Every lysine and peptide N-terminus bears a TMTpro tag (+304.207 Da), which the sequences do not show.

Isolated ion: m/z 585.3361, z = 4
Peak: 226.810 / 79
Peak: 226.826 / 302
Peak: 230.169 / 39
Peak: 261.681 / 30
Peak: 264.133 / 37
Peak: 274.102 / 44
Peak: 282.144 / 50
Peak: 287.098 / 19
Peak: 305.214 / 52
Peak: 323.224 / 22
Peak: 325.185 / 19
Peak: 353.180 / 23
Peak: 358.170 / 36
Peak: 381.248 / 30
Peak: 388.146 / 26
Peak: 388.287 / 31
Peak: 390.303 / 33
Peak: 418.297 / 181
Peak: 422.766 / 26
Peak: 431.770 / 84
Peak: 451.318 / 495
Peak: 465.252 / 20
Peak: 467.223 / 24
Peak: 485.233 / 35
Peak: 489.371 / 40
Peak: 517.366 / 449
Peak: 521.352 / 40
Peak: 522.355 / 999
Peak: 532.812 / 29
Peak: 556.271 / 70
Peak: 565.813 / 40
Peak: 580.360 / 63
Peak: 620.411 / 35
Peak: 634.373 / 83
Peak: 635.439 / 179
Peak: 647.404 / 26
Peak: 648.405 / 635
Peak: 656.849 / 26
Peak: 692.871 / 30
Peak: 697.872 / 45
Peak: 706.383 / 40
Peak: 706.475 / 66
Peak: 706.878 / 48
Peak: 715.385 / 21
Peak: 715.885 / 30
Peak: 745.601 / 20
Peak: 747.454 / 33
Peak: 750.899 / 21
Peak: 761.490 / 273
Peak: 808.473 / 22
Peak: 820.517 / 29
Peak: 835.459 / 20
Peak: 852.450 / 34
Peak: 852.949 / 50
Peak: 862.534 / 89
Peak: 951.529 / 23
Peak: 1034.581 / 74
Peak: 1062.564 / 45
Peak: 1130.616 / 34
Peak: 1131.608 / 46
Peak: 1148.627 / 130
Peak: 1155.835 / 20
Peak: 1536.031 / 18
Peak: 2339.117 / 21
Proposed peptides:
1) LVMLTGDNPTTANAIAK - almost certain
Modifications: only the fixed ones; Mass error: -3.0 ppm; Share of listed intensity explained: 71%; Backbone bonds with an ion: 12 of 16; Stretches of unproven order: G6-D7, P9-A12
Ions assigned:
261.681,y2++
274.102,internal TGD
287.098,internal GDN
305.214,tag ion
358.170,internal TANA
388.146,internal TGDN
390.303,a1
418.297,b1
451.318,y1
485.233,internal PTTAN
489.371,a2
517.366,b2
522.355,y2
556.271,internal PTTANA
620.411,a3
635.439,y3
648.405,b3
706.475,y4
761.490,b4
820.517,y5
862.534,b5
1034.581,b7
1130.616,b8-H2O
1131.608,b8-NH3
1148.627,b8
Likely interfering peptide: ISEIEADLEK (3+, m/z 585.67): y2 580.360, b3 634.373, b4 747.454, y4 808.473, b7 1062.564

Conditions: Peptides were produced with trypsin as the protease. Which instrument? Orbitrap Fusion Lumos.